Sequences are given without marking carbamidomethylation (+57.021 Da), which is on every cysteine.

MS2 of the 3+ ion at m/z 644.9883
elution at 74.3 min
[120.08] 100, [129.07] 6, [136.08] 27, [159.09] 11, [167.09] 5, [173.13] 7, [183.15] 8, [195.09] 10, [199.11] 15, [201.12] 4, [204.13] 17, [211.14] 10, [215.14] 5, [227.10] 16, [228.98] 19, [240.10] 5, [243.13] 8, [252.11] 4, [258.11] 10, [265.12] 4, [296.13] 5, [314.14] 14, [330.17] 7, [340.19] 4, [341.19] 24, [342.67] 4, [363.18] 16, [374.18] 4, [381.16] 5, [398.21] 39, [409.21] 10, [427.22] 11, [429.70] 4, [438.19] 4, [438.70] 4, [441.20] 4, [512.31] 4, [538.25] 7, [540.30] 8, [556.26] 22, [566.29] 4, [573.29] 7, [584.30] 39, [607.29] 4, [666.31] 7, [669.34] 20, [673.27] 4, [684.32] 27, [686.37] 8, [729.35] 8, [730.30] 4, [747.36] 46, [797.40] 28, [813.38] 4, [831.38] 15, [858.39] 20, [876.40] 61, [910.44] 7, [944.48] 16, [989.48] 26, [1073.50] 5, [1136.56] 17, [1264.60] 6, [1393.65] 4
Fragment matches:
ion	m/z
immonium F	120.08
immonium Y	136.08
immonium W	159.09
int. GH-CO	167.09
int. SL-CO	173.13
a2	183.15
int. GH	195.09
int. PE-CO	199.11
int. SL	201.12
y2	204.13
b2	211.14
int. LE-CO	215.14
int. PE	227.10
int. EQ-H2O	240.10
int. LE	243.13
int. GHG	252.11
int. EQ	258.11
int. PES-H2O	296.13
int. PES	314.14
b3	340.19
y3	341.19
y6 2+	374.18
y4	398.21
b4-H2O	409.21
b4	427.22
y7-H2O 2+	429.70
int. WGHG	438.19
y7 2+	438.70
a5	512.31
b5	540.30
int. PESLE	556.26
y5	584.30
y15 3+	607.29
b6	669.34
int. PESLEQ	684.32
y6	747.36
b7	797.40
y7-H2O	858.39
y7	876.40
y15 2+	910.44
b8	944.48
y8	989.48
y9	1136.56
y10	1264.60
y11	1393.65
Peptide: IPESLEQFLEYWGHGK, 99%
PTMs: none; Formula: C91H129N21O26; Mass error: +0.7 ppm; Intensity explained: 84%; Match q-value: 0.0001; Measured neutral mass: 1931.943 Da; Stretches of unproven order: G15-K16

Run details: The sample: organism: Metallosphaera javensis; material: whole cells; treatment: none (host monoculture). Protease used: trypsin. Instrument: Orbitrap Exploris 480, HCD.